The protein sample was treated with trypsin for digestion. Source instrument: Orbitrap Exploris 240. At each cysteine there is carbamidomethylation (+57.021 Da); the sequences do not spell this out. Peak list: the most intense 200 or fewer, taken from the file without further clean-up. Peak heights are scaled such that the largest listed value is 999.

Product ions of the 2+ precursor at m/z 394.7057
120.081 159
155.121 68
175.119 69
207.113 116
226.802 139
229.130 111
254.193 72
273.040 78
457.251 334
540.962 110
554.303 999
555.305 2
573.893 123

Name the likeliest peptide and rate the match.
FSPPQGR (90%)

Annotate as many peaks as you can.
175.119 y1, 457.251 y4, 229.130 y4 2+, 554.303 y5, 207.113 a2, 120.081 immonium F, 555.305 y5 iso1